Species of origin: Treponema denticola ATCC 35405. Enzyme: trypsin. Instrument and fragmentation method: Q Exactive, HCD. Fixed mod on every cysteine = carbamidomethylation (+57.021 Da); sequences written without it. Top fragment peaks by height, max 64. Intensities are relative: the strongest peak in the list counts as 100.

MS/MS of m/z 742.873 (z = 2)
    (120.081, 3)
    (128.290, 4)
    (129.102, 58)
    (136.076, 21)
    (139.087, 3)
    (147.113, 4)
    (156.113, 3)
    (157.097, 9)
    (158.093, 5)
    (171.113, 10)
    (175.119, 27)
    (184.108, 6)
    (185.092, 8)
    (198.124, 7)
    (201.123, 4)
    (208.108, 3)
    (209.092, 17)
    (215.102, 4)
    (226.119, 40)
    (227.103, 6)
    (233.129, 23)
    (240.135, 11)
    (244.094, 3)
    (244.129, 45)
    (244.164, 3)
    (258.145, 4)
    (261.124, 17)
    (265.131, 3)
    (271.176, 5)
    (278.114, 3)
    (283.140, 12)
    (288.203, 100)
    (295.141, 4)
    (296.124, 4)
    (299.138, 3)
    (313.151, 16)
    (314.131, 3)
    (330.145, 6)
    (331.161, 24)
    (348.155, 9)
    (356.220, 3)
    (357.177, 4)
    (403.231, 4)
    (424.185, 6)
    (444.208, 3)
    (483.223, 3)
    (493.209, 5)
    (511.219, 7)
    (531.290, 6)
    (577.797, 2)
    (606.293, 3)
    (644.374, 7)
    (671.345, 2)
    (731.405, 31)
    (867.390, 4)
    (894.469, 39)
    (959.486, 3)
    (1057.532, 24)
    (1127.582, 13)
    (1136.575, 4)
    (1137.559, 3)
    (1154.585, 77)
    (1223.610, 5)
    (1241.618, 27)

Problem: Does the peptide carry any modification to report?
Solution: No, nothing to report.

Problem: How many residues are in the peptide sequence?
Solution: Length: 12 residues.

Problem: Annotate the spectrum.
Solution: 175.12 is y1 +R, 288.20 is y2 +I, 403.23 is y3 +D, 531.29 is y4 +Q, 644.37 is y5 +I, 731.41 is y6 +S, 894.47 is y7 +Y, 1057.53 is y8 +Y, 1154.59 is y9 +P, 577.80 is y9^2+, 1241.62 is y10 +S, 244.13 is b2 +DK, 331.16 is b3 +S, 158.09 is y1-17, 271.18 is y2-17, 1136.58 is y9-18, 1137.56 is y9-17, 1223.61 is y10-18, 226.12 is b2-18, 227.10 is b2-17, 313.15 is b3-18, 157.10 is internal SP-28, 185.09 is internal SP, 201.12 is internal SI, 233.13 is internal PY-28, 244.09 is internal QD, 261.12 is internal PY, 330.15 is internal SPY-18, 348.16 is internal SPY, 357.18 is internal IQD, 424.19 is internal PYY, 444.21 is internal SIQD, 511.22 is internal SPYY, 136.08 is immonium Y

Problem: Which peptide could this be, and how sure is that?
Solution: DKSPYYSIQDIR
Probability correct: 99%